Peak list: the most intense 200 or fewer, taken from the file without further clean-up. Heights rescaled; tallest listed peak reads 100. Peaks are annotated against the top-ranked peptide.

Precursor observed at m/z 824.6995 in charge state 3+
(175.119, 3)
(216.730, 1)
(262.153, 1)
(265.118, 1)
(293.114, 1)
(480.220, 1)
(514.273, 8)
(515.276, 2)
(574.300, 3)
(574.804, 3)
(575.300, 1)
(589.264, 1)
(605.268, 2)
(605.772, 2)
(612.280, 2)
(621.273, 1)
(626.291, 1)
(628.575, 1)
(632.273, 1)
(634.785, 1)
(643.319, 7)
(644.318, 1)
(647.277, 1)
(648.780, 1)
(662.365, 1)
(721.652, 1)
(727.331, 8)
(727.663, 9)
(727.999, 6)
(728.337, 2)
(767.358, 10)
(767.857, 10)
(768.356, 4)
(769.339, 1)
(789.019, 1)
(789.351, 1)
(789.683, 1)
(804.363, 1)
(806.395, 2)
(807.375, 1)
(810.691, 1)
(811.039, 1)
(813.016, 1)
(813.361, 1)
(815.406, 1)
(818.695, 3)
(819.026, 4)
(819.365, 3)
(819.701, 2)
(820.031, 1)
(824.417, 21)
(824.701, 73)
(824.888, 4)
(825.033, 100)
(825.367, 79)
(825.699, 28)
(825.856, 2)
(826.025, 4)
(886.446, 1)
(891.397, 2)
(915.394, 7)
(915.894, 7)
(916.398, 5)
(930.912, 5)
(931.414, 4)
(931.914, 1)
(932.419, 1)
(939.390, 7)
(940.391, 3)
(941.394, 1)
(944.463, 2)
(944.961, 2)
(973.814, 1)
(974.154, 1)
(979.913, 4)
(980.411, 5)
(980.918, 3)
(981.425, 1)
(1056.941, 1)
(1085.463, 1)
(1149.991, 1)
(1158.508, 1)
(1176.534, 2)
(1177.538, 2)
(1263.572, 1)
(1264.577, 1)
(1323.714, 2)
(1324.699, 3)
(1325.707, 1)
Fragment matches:
mz,ion
175.12,y1
265.12,a2
293.11,b2
514.27,y5
515.28,y5 13C
605.27,b10(2+)
605.77,b10(2+) 13C
612.28,b4
626.29,y6-17
643.32,y6
644.32,y6 13C
648.78,b11(2+)
727.33,y20(3+)
727.66,y20(3+) 13C
728.00,y20(3+) 13C2
728.34,y20(3+) 13C3
767.36,y15(2+)
767.86,y15(2+) 13C
768.36,y15(2+) 13C2
818.70,precursor-18(3+)
819.03,precursor-18(3+) 13C
819.37,precursor-18(3+) 13C2
819.70,precursor-18(3+) 13C3
824.70,precursor(3+)
825.03,precursor(3+) 13C
825.37,precursor(3+) 13C2
825.70,precursor(3+) 13C3
915.39,b16(2+)
915.89,b16(2+) 13C
916.40,b16(2+) 13C2
930.91,y18(2+)
931.41,y18(2+) 13C
931.91,y18(2+) 13C2
932.42,y18(2+) 13C3
939.39,b7
940.39,b7 13C
941.39,b7 13C2
979.91,b17(2+)
980.41,b17(2+) 13C
980.92,b17(2+) 13C2
981.43,b17(2+) 13C3
1056.94,b19(2+)
1085.46,b20(2+)
1158.51,y11-18
1176.53,y11
1177.54,y11 13C
1263.57,y12
1264.58,y12 13C
Proposed peptides:
  YEYRPDDGGRSPYGTDEPGGQR - 90%
Monoisotopic mass: 2471.0738 Da
Precursor mass error: +1.2 ppm
Bonds covered: 10 of 21
Source protein: FHA domain-containing protein (FRAAL6520, Q0RBP1)
Location: 27-48
Neutral mass: 2471.077 Da
Order taken from the database: Y1-E2, Y3-R4, P5-D7, G8-R10, P12-D16, P18-G19

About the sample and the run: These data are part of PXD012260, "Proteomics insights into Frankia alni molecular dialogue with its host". Source organism: Frankia alni ACN14a. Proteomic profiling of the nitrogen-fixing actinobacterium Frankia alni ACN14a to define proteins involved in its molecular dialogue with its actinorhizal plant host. Sample conditions: strain: ACN14a. The digest was prepared with trypsin. The measurements were made on Q Exactive.